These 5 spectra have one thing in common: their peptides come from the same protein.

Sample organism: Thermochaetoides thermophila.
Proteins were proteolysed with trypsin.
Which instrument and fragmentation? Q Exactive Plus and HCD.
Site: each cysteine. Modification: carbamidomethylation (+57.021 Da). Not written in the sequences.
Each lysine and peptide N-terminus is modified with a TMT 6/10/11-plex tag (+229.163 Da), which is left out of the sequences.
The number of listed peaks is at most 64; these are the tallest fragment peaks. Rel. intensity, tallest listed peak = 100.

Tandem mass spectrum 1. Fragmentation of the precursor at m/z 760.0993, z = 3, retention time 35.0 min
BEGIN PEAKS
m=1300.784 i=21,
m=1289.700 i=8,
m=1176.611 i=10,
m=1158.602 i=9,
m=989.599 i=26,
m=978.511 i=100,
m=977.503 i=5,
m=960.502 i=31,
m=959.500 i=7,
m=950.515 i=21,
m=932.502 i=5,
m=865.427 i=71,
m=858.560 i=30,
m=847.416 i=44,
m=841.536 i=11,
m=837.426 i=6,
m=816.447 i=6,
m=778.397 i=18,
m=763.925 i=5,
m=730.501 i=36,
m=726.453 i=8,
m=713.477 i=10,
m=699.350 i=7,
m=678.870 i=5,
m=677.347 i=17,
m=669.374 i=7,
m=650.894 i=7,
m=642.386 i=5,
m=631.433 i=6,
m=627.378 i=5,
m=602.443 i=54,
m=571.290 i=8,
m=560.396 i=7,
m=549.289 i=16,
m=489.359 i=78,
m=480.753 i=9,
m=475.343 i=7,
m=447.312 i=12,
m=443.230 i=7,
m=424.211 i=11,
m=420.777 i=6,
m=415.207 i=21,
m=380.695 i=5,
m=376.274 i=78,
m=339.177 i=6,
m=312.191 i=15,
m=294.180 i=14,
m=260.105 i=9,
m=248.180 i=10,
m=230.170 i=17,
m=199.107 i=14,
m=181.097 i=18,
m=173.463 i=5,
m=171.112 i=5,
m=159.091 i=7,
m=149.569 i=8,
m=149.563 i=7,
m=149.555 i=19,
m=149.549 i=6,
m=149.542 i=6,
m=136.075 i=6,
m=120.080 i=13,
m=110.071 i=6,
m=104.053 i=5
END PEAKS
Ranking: {"TSMQTSIPTIMQQLLK": "99%"}
Peaks accounted for:
ion	m/z
y1	376.274
y2	489.359
y3	602.443
y4	730.501
y5	858.560
y6	989.599
y9	1300.784
y9++	650.894
b3	549.289
b4	677.347
b5	778.397
b6	865.427
b7	978.511
b9	1176.611
b10	1289.700
y4-NH3	713.477
y5-NH3	841.536
y9-NH3++	642.386
b6-H2O	847.416
b7-H2O	960.502
b9-H2O	1158.602
a6	837.426
a7	950.515
PT-CO internal	171.112
PT-H2O internal	181.097
PT internal	199.107
MQ internal	260.105
IPT-H2O internal	294.180
IPT internal	312.191
PTIM internal	443.230
PTIMQ internal	571.290
PTIMQQ internal	699.350
imm(M)	104.053
whole tag	230.170

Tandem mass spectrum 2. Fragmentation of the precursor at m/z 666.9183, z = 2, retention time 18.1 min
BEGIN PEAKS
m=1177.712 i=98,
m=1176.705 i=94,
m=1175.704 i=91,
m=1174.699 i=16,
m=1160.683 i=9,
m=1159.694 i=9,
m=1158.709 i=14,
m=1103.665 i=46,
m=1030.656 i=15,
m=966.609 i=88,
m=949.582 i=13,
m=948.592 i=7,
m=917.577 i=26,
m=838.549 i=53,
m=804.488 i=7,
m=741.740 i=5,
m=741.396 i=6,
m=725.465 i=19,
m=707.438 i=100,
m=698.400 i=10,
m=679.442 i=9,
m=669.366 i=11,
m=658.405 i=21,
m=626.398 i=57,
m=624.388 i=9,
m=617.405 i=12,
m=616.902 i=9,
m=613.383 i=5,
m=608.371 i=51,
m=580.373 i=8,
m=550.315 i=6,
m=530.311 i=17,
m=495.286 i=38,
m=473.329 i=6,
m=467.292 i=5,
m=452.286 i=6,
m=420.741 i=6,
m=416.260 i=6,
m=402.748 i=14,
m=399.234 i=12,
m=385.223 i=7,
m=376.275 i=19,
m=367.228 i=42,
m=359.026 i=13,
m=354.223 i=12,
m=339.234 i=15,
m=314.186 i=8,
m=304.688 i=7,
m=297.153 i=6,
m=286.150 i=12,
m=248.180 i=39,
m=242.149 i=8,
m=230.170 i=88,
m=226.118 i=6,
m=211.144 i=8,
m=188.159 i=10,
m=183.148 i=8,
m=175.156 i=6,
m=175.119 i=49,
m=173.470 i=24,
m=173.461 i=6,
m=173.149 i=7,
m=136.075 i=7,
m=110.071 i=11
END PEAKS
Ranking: {"HQLVPILQR": "99%"}
Peaks accounted for:
ion	m/z
y1	175.119
y3	416.260
y5	626.398
y6	725.465
y7	838.549
y8	966.609
b1	367.228
b2	495.286
b3	608.371
b4	707.438
b4++	354.223
b5	804.488
b5++	402.748
b6	917.577
b7	1030.656
b8	1158.709
y2-NH3	286.150
y3-NH3	399.234
y8-NH3	949.582
a1	339.234
a2	467.292
a3	580.373
a4	679.442
parent-NH3++	658.405
PI-CO internal	183.148
PI internal	211.144
QL internal	242.149
PILQ internal	452.286
imm(H)	110.071
whole tag	230.170

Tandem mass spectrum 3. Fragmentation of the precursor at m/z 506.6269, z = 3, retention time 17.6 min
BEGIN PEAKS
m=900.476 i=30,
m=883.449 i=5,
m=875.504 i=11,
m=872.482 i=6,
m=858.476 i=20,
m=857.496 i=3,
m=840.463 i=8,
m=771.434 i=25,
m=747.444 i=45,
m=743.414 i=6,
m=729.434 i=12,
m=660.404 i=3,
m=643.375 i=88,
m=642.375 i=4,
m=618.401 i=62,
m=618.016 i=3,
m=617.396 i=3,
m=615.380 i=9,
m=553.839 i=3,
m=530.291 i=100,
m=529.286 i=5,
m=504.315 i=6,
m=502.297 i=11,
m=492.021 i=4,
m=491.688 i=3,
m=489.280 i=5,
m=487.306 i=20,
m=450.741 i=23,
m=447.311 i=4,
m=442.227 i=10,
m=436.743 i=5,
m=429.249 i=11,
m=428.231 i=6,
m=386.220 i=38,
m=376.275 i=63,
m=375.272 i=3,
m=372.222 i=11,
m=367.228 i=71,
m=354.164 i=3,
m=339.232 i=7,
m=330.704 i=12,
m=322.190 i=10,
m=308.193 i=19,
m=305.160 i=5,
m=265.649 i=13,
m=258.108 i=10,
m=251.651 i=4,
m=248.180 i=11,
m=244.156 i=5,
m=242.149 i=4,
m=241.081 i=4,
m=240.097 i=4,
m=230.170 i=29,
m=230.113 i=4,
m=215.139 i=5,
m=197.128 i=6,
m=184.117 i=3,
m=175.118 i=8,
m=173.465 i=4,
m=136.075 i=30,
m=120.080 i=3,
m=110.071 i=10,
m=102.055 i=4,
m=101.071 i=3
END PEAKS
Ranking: {"HYLQEIEK": "99%"}
Peaks accounted for:
ion	m/z
y1	376.275
y3	618.401
y4	747.444
y5	875.504
b1	367.228
b1++	184.117
b2	530.291
b2++	265.649
b3	643.375
b3++	322.190
b4	771.434
b4++	386.220
b5	900.476
b5++	450.741
y2-H2O	487.306
y2-H2O++	244.156
y4-H2O	729.434
y5-H2O	857.496
y5-NH3	858.476
y5-H2O++	429.249
b5-NH3	883.449
b5-NH3++	442.227
a1	339.232
a2	502.297
a3	615.380
a5	872.482
QE-CO internal	230.113
QE-H2O internal	240.097
LQ internal	242.149
QE internal	258.108
imm(Q)	101.071
imm(E)	102.055
imm(H)	110.071
imm(Y)	136.075
whole tag	230.170

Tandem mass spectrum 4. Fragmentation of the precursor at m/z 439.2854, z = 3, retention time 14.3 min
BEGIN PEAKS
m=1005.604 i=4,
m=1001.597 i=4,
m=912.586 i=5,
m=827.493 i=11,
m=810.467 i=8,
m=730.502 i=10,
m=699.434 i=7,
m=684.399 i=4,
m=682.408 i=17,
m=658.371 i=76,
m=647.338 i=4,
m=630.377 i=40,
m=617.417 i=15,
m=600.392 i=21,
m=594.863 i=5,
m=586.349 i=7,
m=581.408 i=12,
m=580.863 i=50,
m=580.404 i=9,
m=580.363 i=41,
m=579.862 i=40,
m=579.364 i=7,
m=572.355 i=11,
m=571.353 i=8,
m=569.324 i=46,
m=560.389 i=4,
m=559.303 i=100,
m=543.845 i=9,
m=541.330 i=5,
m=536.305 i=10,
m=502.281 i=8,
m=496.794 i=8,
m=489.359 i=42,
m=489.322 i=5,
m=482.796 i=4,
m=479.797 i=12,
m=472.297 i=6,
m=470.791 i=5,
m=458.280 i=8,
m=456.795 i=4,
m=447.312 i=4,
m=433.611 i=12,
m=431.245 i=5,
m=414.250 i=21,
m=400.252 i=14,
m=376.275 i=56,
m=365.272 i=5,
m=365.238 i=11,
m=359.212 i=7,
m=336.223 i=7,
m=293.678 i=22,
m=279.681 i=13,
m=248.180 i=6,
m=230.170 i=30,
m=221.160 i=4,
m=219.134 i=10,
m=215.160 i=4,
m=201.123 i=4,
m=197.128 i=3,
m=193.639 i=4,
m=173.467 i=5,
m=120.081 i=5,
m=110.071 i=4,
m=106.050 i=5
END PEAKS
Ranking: {"RAELQLK": "99%"}
Peaks accounted for:
ion	m/z
y1	376.275
y2	489.359
y3	617.417
y4	730.502
b1++	193.639
b3	586.349
b3++	293.678
b4	699.434
b5	827.493
b5++	414.250
b6++	470.791
y3-NH3	600.392
b3-NH3	569.324
b4-NH3	682.408
b5-NH3	810.467
parent-NH3+++	433.611
whole tag	230.170

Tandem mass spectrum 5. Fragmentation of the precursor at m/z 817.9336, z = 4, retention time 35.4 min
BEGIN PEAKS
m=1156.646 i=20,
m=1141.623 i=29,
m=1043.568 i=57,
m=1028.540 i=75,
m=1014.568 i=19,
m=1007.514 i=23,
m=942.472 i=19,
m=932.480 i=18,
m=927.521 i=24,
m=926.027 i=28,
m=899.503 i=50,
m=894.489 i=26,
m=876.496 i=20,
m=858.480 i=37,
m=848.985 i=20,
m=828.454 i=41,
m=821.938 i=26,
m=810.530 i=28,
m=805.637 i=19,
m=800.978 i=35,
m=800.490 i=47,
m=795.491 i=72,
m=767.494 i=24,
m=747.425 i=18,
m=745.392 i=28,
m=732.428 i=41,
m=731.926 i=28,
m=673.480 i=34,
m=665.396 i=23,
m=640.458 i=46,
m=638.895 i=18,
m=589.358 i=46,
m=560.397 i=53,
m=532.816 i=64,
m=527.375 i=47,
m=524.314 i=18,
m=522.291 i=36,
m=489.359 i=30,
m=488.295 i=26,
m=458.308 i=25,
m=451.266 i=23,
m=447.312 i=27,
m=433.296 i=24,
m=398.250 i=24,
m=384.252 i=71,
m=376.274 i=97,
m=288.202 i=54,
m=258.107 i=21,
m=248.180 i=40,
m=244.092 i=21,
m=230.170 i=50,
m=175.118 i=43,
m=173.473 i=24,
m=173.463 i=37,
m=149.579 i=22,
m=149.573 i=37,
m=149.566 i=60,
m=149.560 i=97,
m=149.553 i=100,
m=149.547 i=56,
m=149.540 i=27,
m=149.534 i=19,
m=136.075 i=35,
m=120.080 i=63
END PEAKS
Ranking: {"LLAICNELVNQESDEAGEMLHIALK": "99%"}
Peaks accounted for:
ion	m/z
y1	376.274
y2	489.359
y3	560.397
y4	673.480
y5	810.530
y13++	821.938
y16++	1007.514
b3	527.375
b4	640.458
b5	800.490
b7	1043.568
b8	1156.646
EAG internal	258.107
whole tag	230.170

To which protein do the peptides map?
Importin N-terminal domain-containing protein (CTHT_0011710, G0S0Y8, Chaetomium thermophilum).

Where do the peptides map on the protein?
RAELQLK (23-29), HQLVPILQR (106-114), LLAICNELVNQESDEAGEMLHIALK (181-205), HYLQEIEK (306-313), TSMQTSIPTIMQQLLK (542-557).

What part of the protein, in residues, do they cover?
The covered part amounts to 65 of 1054 residues (6%).